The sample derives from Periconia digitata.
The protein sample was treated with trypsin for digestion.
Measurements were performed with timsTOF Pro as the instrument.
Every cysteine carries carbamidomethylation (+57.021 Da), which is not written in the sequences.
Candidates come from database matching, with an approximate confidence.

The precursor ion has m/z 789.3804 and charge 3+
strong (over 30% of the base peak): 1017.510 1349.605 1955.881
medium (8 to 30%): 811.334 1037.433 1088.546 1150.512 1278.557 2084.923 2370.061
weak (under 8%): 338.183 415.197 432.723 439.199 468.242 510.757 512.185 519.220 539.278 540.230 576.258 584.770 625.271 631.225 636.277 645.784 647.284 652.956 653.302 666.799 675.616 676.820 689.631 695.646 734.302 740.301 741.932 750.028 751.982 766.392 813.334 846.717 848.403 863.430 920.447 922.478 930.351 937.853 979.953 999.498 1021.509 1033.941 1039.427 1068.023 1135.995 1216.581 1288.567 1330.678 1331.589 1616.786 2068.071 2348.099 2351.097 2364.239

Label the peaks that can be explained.
338.183 [y_2], 766.392 [y_6], 863.430 [y_7], 920.447 [y_8], 1017.510 [y_9], 1088.546 [y_10], 1216.581 [y_11], 512.185 [b_4], 625.271 [b_5], 740.301 [b_6], 811.334 [b_7], 1037.433 [b_9], 519.220 [b_9^2], 1150.512 [b_10], 1278.557 [b_11], 1349.605 [b_12], 999.498 [y_9-H2O], 1331.589 [b_12-H2O], 666.799 [b_12-NH3^2], 468.242 [internal PELQ], 539.278 [internal PELQA]

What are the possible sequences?
(+42.01)-ACTHIDAPELQAPGPNQSVYR, probability 90%

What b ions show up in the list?
b4, b5, b6, b7, b9, b10, b11 and b12.